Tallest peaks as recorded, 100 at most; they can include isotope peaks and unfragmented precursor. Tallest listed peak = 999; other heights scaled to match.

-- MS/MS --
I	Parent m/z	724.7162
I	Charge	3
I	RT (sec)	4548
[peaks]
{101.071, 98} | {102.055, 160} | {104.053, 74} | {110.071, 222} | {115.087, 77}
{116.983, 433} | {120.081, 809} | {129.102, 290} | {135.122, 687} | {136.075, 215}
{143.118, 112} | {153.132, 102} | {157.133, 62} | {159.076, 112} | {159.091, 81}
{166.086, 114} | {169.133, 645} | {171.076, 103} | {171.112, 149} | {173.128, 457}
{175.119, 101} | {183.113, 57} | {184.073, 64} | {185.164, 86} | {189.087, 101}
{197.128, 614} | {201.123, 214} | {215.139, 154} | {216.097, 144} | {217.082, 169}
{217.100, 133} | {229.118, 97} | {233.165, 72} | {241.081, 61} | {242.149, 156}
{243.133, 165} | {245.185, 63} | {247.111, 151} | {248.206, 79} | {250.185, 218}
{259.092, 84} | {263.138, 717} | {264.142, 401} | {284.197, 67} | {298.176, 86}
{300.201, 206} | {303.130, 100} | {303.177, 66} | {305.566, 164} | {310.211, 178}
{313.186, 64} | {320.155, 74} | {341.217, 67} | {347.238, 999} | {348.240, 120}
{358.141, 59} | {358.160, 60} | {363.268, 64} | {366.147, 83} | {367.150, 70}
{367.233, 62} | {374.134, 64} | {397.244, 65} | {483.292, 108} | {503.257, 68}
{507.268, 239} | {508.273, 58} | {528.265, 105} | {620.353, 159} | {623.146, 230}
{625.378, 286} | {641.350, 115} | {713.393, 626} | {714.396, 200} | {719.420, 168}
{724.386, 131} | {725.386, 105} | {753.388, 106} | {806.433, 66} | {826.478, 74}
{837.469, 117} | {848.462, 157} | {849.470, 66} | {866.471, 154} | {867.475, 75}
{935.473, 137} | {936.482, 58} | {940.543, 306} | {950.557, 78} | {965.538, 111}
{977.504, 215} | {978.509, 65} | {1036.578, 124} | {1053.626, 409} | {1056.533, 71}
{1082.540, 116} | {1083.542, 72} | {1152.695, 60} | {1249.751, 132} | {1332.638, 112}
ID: TDVNK[+6.0201]IEEFLEEVLC[+57.0215]PPK[+6.0201]
Certainty: 99%
Calculated mass: 2171.1223 Da
Mass error: +2.1 ppm
Matched intensity: 29%
Cleavages seen: 12 of 17
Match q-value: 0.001
Assigned peaks: 102.055: E immonium, 120.081: F immonium, 135.122: y1-H2O, 153.132: y1, 189.087: a2, 217.082: b2, 250.185: y2, 347.238: y3, 348.240: y3 isotope, 358.160: internal EEV, 507.268: y4, 508.273: y4 isotope, 620.353: y5, 719.420: y6, 806.433: b7, 848.462: y7, 849.470: y7 isotope, 935.473: b8, 936.482: b8 isotope, 977.504: y8, 978.509: y8 isotope, 1082.540: b9, 1083.542: b9 isotope

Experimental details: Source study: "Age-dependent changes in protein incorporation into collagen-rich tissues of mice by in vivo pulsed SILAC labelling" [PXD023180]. The biological source of the sample is Mus musculus. The sample: treatment: pulsed SILAC heavy lysine diet. Proteolysis: trypsin. Fragmentation technique: HCD.